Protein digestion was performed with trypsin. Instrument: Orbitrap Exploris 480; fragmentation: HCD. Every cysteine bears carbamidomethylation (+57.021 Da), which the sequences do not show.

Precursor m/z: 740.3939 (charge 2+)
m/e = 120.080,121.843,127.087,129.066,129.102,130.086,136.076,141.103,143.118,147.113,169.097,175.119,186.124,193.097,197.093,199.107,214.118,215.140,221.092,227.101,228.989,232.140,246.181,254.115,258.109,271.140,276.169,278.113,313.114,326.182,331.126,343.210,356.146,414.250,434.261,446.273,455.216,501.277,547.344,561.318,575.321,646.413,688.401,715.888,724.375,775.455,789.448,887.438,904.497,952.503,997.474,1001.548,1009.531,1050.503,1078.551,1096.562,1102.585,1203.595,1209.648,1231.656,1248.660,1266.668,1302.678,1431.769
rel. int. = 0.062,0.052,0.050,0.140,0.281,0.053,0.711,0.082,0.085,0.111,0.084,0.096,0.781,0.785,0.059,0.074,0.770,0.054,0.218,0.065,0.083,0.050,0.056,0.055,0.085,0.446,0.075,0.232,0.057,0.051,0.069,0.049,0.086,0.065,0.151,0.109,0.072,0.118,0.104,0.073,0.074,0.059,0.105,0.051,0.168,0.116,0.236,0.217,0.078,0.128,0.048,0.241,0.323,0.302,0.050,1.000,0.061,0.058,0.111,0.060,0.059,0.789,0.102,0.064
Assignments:
- 136.076: Imm-Y
- 175.119: y1+
- 186.124: a2+
- 193.097: int GY-CO
- 197.093: b2-NH3+
- 214.118: b2+
- 215.140: int TL
- 221.092: int GY
- 232.140: y2+
- 254.115: b3-NH3+
- 271.140: b3+
- 446.273: y4+
- 575.321: y5+
- 688.401: y6+
- 789.448: y7+
- 952.503: y8+
- 1009.531: y9+
- 1078.551: y10-H2O+
- 1096.562: y10+
- 1209.648: y11+
- 1266.668: y12+
Proposed sequence: NVGISGYTLETLGR (prob. 0.99)
PTMs: none
Molecular formula: C64H106N18O22
Monoisotopic mass: 1478.7729 Da
Explained intensity: 62%
Cleavages seen: 11 of 13
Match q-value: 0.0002
Neutral mass: 1478.773 Da